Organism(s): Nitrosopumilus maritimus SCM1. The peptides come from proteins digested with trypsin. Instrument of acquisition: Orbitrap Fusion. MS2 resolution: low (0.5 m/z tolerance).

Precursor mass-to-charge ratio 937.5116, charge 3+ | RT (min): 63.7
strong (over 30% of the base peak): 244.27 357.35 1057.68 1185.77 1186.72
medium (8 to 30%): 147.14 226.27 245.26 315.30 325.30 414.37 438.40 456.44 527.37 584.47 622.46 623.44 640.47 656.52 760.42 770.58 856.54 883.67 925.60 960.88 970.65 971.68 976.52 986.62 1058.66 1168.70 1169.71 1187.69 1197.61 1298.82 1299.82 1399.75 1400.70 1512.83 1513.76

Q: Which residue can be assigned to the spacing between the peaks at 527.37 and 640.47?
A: The residue mass of leucine or isoleucine (L/I) is 113.08, which matches the gap of 113.10.

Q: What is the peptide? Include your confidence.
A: TTPLNLSENSLNDLIQSSINSLVIPK
Match confidence: almost certain

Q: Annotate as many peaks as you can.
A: y1 at 147.14, y2 at 244.27, y3 at 357.35, y4 at 456.44, y6 at 656.52, y7 at 770.58, y8 at 883.67, y9 at 970.65, y10 at 1057.68, y11 at 1185.77, y12 at 1298.82, b5 at 527.37, b6 at 640.47, b8 at 856.54, b13 at 1399.75, b14 at 1512.83, y2-H2O at 226.27, y4-H2O at 438.40, y11-NH3 at 1168.70, b6-H2O at 622.46, y9 isotope at 971.68, y10 isotope at 1058.66, y11-NH3 isotope at 1169.71, y11 isotope at 1186.72, y12 isotope at 1299.82, b13 isotope at 1400.70, b14 isotope at 1513.76

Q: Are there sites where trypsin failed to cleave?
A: Missed cleavages: none.

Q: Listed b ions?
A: b5, b6, b8, b13 and b14.